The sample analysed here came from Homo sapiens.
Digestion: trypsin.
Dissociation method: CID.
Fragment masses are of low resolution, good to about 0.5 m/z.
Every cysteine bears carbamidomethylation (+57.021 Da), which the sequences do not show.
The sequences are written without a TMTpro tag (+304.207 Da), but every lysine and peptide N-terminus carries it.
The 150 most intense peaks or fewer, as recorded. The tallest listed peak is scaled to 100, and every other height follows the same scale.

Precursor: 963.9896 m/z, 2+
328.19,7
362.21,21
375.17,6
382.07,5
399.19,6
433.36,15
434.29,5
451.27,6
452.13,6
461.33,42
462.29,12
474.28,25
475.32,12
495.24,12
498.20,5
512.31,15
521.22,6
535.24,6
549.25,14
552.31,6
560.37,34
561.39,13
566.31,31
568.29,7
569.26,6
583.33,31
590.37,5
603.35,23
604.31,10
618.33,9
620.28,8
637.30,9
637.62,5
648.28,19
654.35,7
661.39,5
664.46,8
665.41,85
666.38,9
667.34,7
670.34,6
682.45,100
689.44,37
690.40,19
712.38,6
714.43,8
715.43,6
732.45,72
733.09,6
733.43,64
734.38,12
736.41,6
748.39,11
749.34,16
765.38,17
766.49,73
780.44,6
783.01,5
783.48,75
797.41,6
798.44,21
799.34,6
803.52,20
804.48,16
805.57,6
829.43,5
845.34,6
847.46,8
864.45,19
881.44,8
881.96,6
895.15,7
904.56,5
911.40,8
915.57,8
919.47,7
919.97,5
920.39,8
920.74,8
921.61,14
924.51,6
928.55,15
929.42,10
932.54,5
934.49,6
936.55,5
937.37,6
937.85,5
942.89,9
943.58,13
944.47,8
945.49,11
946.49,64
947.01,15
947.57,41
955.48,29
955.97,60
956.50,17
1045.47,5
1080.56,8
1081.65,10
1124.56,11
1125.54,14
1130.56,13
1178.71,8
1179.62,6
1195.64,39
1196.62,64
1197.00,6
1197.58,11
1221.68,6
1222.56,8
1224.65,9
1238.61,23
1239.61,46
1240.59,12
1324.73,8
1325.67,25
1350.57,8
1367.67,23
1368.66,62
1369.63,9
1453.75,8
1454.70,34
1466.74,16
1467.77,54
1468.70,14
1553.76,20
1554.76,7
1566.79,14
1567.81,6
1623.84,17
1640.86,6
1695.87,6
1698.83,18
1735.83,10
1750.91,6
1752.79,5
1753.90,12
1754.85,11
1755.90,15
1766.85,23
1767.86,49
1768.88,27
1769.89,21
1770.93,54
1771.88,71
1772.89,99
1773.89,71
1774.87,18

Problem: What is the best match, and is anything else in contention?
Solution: GVVENYNDEEVSIR, probability 99%

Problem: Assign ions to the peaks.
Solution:
362.21,b1
375.17,y3
433.36,a2
461.33,b2
462.29,b2 M+1
474.28,y4
560.37,b3
561.39,b3 M+1
603.35,y5
604.31,y5 M+1
661.39,a4
689.44,b4
690.40,b4 M+1
714.43,y6-H2O
732.45,y6
783.48,y13++
803.52,b5
829.43,y7-H2O
847.46,y7
955.97,prec-NH3++
1080.56,b7
1124.56,y9
1195.64,b8
1238.61,y10
1324.73,b9
1350.57,y11-NH3
1367.67,y11
1453.75,b10
1466.74,y12
1735.83,b13-NH3
1752.79,b13

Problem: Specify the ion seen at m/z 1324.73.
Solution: m/z 1324.73 = b9; the first 9 residues (GVVENYNDE), charge 1+.

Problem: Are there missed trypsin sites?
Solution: No.

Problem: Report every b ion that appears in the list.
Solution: b1, b2, b3, b4, b5, b7, b8, b9, b10 and b13.